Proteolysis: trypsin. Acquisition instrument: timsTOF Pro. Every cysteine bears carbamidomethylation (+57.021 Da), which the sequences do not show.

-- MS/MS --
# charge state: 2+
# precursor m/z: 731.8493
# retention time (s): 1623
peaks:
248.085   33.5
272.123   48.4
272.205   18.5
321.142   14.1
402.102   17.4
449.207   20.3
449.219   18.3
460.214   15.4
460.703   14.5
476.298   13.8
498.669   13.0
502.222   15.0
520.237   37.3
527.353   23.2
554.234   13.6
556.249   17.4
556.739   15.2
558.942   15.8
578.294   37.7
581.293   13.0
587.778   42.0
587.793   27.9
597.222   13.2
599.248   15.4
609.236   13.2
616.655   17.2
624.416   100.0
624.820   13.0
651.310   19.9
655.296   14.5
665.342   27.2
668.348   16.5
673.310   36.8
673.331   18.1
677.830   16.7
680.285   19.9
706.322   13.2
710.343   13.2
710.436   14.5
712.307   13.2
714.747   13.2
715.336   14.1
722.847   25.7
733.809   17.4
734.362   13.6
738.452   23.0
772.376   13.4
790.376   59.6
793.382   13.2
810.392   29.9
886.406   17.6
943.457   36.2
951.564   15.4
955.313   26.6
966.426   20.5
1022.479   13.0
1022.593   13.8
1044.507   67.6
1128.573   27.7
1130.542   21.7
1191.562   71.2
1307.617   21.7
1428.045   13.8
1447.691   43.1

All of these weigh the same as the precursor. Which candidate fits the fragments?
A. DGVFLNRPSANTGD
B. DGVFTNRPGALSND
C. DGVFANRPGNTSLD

Option B, DGVFTNRPGALSND. Matching the b and y ions to the spectrum gives 4 for A, 10 for B and 4 for C.

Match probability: 99%
Fragment annotation: 248.085 y2, 272.123 b3, 502.222 b5-H2O, 520.237 b5, 587.778 y11-NH3^2+, 655.296 y7-H2O, 665.342 b13^2+, 673.310 y7, 722.847 parent-H2O^2+, 772.376 b7-H2O, 790.376 b7, 943.457 y9, 1044.507 y10, 1128.573 b11, 1191.562 y11